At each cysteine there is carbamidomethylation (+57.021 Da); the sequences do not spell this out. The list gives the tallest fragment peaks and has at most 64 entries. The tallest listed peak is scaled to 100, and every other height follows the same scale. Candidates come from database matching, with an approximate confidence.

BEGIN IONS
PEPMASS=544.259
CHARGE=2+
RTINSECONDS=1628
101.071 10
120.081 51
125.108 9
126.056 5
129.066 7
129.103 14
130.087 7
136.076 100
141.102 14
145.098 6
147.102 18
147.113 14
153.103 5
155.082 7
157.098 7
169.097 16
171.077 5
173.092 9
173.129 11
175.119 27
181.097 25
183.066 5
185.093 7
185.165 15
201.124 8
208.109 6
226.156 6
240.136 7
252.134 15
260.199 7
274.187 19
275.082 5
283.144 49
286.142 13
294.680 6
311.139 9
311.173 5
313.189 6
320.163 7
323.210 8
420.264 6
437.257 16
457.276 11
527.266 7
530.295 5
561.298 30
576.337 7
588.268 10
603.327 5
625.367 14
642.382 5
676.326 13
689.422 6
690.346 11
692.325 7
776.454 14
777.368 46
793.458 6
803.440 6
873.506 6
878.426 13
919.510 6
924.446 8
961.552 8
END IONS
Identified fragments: 175.12 (y(1)) | 274.19 (y(2)) | 561.30 (y(5)) | 676.33 (y(6)) | 777.37 (y(7)) | 924.45 (y(8)) | 311.14 (b(2)) | 283.14 (a(2)) | 120.08 (immonium F) | 136.08 (immonium Y)
Interpretation: YFTDSAEVR, very strong
Formula: C48H70N12O17 | Intensity explained: 42% | Cleavages seen: 6 of 8 | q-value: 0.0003 | Order not fixed by the main ion series: S5-E7

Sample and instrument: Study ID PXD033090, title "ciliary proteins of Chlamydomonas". The analysed material came from Chlamydomonas reinhardtii. Recorded for this sample: strain: 21gr (CC-1690, mt+); genotype: wild type; material: cilia. Protease: trypsin. Spectra were acquired by HCD fragmentation; the instrument was Q Exactive HF.